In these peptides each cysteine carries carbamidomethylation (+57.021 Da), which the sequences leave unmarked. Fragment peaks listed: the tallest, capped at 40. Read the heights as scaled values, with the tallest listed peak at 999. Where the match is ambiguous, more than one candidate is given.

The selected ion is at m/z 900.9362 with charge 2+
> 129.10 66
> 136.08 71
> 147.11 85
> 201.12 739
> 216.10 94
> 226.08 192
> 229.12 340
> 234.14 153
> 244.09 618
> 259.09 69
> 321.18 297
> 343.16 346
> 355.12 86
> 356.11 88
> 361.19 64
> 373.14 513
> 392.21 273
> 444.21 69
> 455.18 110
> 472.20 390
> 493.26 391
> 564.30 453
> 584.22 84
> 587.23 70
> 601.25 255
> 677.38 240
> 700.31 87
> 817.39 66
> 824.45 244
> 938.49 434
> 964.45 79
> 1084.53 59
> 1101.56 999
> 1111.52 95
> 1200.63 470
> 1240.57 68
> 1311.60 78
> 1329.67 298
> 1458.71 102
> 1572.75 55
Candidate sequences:
1) DINEEVYNFLATASSK - 99%
Modified residues: none | Chemical formula: C79H121N19O29 | Share of listed intensity explained: 93% | Backbone bonds with an ion: 14 of 15 | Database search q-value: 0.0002 | Precursor neutral mass: 1799.858 Da | Stretches of unproven order: D1-I2
Annotated peaks: 129.10 -> y1-H2O; 136.08 -> immonium Y; 147.11 -> y1; 201.12 -> a2; 216.10 -> int(NE-CO); 226.08 -> int(NE-H2O); 229.12 -> b2; 234.14 -> y2; 244.09 -> int(NE); 259.09 -> int(EE); 321.18 -> y3; 343.16 -> b3; 355.12 -> int(NEE-H2O); 373.14 -> int(NEE); 392.21 -> y4; 444.21 -> a4; 455.18 -> b4-NH3; 472.20 -> b4; 493.26 -> y5; 564.30 -> y6; 584.22 -> b5-NH3; 601.25 -> b5; 677.38 -> y7; 700.31 -> b6; 824.45 -> y8; 938.49 -> y9; 1084.53 -> y10-NH3; 1101.56 -> y10; 1200.63 -> y11; 1329.67 -> y12; 1458.71 -> y13; 1572.75 -> y14

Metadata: The sample derives from Porites lobata. Experimental condition: material: coral fragment; extract: host S9 post-mitochondrial protein fraction, tryptic digest. The proteins underwent trypsin digestion. Fragmentation by HCD; spectra measured on Q Exactive.